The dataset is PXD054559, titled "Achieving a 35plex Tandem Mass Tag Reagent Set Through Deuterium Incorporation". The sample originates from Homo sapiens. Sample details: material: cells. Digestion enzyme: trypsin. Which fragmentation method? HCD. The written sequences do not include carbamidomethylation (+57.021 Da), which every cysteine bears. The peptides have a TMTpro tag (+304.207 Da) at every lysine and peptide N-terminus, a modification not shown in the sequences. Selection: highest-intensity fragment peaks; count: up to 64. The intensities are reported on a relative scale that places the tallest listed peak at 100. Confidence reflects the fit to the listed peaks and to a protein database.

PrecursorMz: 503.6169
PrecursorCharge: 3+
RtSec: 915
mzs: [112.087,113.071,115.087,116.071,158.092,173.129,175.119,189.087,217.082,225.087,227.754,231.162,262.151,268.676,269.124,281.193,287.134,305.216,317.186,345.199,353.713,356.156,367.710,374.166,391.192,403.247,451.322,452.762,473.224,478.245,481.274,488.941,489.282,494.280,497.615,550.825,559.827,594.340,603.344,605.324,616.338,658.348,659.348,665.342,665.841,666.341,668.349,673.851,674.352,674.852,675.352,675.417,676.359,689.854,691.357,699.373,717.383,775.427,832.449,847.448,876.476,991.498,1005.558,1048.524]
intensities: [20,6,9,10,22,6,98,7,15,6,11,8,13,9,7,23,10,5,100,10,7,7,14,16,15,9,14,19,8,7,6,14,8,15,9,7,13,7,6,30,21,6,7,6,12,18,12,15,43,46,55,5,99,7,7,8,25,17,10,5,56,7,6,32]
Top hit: RGDTVATLSER (0.99)
PTMs: only the fixed ones
Formula: C56[13C]7H110N18[15N]2O22
Calculated mass: 1507.8279 Da
Cleavages seen: 10 of 10
From protein: Trifunctional purine biosynthetic protein adenosine-3 (GART, P22102)
Residues: 965-975
Residues the ladder does not order: none
Fragment matches: 112.087 -> imm R-NH3 | 158.092 -> y1-NH3 | 175.119 -> y1 | 189.087 -> int. DT-CO | 217.082 -> int. DT | 231.162 -> b1²⁺ | 287.134 -> y2-NH3 | 305.216 -> cleaved tag | 317.186 -> b3²⁺ | 367.710 -> b4²⁺ | 374.166 -> y3-NH3 | 391.192 -> y3 | 452.762 -> b6²⁺ | 494.280 -> b7-H2O²⁺ | 497.615 -> parent-H2O³⁺ | 550.825 -> b8-H2O²⁺ | 559.827 -> b8²⁺ | 594.340 -> b9-H2O²⁺ | 603.344 -> b9²⁺ | 605.324 -> y5 | 616.338 -> b3-NH3 | 658.348 -> y6-H2O | 676.359 -> y6 | 717.383 -> b4-NH3 | 775.427 -> y7 | 876.476 -> y8 | 991.498 -> y9 | 1005.558 -> b7 | 1048.524 -> y10